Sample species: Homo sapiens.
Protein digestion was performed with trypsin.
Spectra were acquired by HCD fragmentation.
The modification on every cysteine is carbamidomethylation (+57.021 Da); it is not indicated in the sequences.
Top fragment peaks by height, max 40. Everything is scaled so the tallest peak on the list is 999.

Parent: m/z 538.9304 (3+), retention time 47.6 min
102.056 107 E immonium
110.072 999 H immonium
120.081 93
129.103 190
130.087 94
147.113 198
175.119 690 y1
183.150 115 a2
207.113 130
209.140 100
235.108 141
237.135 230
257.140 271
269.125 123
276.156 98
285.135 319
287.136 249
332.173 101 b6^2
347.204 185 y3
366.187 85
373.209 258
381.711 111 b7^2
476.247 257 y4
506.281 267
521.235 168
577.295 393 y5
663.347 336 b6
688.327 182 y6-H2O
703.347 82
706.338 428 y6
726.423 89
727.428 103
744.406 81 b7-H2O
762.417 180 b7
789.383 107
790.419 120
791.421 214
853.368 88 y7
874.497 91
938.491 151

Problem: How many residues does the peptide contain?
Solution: 14 amino acid residues.

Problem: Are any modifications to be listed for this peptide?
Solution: Reportable modification: yes; oxidation on M8.

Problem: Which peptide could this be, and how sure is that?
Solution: PLHSVEVM(ox)ETETAR
Conf.: 99%
Not ruled out: none

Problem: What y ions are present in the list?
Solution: y1, y3, y4, y5, y6 and y7.

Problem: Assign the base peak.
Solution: Identity of m/z 110.072: H immonium - the immonium ion of histidine.